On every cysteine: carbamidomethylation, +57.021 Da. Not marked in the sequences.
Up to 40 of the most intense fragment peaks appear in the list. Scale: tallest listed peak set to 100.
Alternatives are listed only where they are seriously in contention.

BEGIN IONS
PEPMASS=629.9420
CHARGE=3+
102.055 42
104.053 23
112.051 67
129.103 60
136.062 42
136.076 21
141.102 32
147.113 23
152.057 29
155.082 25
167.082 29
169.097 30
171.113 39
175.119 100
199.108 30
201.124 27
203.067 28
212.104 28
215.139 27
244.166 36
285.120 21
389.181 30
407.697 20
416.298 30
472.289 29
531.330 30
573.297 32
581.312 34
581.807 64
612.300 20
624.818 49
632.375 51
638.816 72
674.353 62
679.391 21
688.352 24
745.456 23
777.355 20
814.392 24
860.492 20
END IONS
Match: TPMDS[Phospho]DTEADLTDIKR
Match probability: 0.60
Could also be: T[Phospho]PMDSDTEADLTDIKR, probability 0.35
Protein match: Universal stress protein family domain-containing protein (NCU04807, V5IKM4)
Protein positions: 433-448
Observed mass: 1886.804 Da
Peak assignments for the leading candidate: [(102.055, "E immonium"), (104.053, "M immonium"), (171.113, "a2"), (175.119, "y1"), (199.108, "b2"), (416.298, "y3"), (531.330, "y4"), (581.312, "y10++"), (632.375, "y5"), (638.816, "y11++"), (745.456, "y6"), (860.492, "y7")]

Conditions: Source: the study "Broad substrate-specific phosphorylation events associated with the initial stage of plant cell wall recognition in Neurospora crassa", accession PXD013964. Taxonomy: Neurospora crassa. Conditions of this sample: strain: FGSC 2489; genotype: wild type; medium: Vogel's salts, pre-grown on 2% sucrose; treatment: D-galacturonic acid + L-rhamnose; dose: 1 mM each; time: 2 minute; extract: IMAC phosphopeptide enrichment. Proteolysis was carried out with trypsin. Instrument used: Q Exactive.